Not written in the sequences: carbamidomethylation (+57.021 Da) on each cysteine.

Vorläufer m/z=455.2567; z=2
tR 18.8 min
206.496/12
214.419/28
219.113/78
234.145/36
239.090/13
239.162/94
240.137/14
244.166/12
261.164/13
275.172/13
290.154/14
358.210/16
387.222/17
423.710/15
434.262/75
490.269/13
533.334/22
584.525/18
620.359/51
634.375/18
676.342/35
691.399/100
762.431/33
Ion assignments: y_2 +SK = 234.145; y_3 +K(lac) = 434.262; y_4 +V = 533.334; y_5 +S = 620.359; y_6 +A = 691.399; y_7 +A = 762.431; b_2 +FA = 219.113; b_3 +A = 290.154; internal SVK(lac) = 387.222
Proposed sequence: FAASVK(lac)SK, 90%
Molecular formula: C41H68N10O13 | Monoisotopic mass: 908.4967 Da | Matched intensity: 58% | Protein match: PR domain zinc finger protein 2 (PRDM2, Q13029) | Neutral mass: 908.499 Da

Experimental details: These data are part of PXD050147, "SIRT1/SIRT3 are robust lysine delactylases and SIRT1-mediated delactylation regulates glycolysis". Organism: Homo sapiens. Sample conditions: strain: HepG2; material: cells; health: hepatoblastoma; genotype: SIRT1 knockout; extract: lysine lactylation peptide enrichment (pan anti-Kla). Digestion was done with trypsin. Acquisition: HCD on Q Exactive HF.